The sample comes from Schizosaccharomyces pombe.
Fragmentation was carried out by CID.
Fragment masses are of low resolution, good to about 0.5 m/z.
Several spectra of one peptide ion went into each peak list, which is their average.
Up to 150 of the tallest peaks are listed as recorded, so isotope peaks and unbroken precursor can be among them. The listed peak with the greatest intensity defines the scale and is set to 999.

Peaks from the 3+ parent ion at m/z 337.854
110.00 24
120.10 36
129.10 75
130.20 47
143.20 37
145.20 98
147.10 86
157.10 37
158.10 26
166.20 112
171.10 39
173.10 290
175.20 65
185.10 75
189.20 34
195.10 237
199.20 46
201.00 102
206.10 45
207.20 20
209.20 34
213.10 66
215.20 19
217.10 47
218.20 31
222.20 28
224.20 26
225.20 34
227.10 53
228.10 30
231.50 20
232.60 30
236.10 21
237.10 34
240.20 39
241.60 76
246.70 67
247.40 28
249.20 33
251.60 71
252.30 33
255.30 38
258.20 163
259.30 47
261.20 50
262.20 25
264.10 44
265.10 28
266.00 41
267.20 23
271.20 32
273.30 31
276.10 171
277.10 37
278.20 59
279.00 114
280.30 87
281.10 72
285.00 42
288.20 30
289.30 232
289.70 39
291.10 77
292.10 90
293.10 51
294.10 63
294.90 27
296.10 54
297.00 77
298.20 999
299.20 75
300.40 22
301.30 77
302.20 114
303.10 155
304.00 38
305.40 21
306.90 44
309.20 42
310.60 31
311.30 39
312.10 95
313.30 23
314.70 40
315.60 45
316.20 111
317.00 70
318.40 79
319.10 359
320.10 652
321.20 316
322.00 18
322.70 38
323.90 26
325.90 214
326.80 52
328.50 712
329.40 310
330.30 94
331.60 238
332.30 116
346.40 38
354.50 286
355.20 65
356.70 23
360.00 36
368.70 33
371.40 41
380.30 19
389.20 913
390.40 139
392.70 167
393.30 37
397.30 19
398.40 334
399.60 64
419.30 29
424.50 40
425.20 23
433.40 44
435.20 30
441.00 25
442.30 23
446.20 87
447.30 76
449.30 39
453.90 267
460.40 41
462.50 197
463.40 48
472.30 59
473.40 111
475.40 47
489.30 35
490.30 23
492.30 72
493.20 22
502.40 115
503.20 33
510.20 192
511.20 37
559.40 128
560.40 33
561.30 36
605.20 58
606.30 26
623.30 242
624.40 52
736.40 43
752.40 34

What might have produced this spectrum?
#1 SEHVGIIEK: confident, 99%

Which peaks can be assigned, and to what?
y1 = 147.10, y3^2+ = 195.10, b2 = 217.10, y2 = 276.10, y5^2+ = 280.30, b6^2+ = 312.10, y3 = 389.20, y3 iso1 = 390.40, y7^2+ = 398.40, y8-18^2+ = 453.90, y4 = 502.40, y4 iso1 = 503.20, b5 = 510.20, b5 iso1 = 511.20, y5 = 559.40, y5 iso1 = 560.40, b6 = 623.30, b6 iso1 = 624.40, b7 = 736.40